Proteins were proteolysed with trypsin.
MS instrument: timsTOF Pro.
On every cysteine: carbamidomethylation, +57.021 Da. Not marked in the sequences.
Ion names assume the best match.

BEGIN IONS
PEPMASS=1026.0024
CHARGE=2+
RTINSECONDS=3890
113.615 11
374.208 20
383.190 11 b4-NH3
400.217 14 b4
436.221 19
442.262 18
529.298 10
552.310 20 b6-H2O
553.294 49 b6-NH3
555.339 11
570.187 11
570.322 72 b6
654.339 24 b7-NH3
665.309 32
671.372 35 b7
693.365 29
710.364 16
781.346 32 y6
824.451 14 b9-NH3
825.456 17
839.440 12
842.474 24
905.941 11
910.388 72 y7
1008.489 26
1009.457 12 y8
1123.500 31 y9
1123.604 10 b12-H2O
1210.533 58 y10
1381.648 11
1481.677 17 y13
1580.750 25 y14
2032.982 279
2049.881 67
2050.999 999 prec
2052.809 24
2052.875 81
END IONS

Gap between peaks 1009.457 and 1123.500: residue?
Gap: 114.043 | Match: asparagine (N) | Residue mass: 114.043

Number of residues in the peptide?
A total of 19 residues.

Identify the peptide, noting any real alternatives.
QLASAVTGLSNVEDEYAQR [99%]

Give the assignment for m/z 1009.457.
You are looking at y8 at m/z 1009.457, which corresponds to the last 8 residues (VEDEYAQR), charge 1+.

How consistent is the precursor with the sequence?
m/z (calc) = 1026.0056; error = -3.2 ppm.